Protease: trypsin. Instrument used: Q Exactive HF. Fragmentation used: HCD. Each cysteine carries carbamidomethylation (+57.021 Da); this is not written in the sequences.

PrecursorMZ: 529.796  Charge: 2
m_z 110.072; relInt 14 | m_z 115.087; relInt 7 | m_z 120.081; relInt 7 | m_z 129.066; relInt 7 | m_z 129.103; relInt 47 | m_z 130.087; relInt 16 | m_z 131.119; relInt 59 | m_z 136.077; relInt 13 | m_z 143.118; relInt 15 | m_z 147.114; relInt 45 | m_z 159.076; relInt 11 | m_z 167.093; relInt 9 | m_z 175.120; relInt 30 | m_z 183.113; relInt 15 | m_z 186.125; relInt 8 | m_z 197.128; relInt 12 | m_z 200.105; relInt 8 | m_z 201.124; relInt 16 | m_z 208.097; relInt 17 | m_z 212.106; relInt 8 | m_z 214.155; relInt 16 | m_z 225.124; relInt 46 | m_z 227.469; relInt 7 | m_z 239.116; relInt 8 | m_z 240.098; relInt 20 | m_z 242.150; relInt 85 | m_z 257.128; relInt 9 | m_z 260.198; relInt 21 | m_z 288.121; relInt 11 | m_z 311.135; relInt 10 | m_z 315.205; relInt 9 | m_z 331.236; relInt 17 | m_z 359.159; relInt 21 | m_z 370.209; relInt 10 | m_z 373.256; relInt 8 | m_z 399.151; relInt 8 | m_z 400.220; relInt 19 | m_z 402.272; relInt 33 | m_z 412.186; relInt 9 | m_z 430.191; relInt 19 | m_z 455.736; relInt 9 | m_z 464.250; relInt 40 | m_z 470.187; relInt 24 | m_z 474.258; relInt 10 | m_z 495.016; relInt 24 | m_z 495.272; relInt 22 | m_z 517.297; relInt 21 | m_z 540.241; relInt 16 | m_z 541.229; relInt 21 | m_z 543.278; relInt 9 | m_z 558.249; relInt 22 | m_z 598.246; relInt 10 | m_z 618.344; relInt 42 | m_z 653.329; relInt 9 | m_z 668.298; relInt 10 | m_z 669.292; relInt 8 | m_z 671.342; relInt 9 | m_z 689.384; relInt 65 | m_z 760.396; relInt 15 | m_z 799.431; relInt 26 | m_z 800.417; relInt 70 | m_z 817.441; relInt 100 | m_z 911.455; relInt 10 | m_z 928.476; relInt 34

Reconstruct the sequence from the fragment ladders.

Precursor (2+) at m/z 529.796: neutral mass 1057.577 Da.

y series, read from the C-terminus, starting from water plus a proton (19.018):
y1 147.114: +128.096 = K
y2 260.198: +113.084 = L/I
y3 331.236: +71.038 = A
y4 402.272: +71.036 = A
y5 517.297: +115.025 = D
y6 618.344: +101.047 = T
y7 689.384: +71.040 = A
y8 817.441: +128.057 = Q
From: last y ion; to: whole peptide (MH+); difference: 241.14 = maybe L/I + Q; order not shown

b series, read from the N-terminus, starting from a proton (1.007):
b2 242.150: +241.143 = maybe L/I + Q; order not shown
b3 370.209: +128.059 = Q

Sequence with mass gaps: {241.143}QATDAALK. Leu and Ile weigh the same, so both are written L.

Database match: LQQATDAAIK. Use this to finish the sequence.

241.143: LQ, 241.143 by calculation
Whole peptide: calculated 1057.577 Da, measured 1057.577.

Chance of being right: 99%
Annotation: 817.441 y8, 242.150 b2, 800.417 y8-NH3, 689.384 y7, 129.103 y1-H2O, 225.124 b2-NH3, 147.114 y1, 618.344 y6, 464.250 y9-H2O++, 928.476 y9-NH3, 402.272 y4, 799.431 y8-H2O, 359.159 int. ATDA, 260.198 y2, 517.297 y5, 400.220 y8-H2O++, 331.236 y3, 214.155 a2, 130.087 y1-NH3, 288.121 int. ATD, 370.209 b3, 200.105 int. QA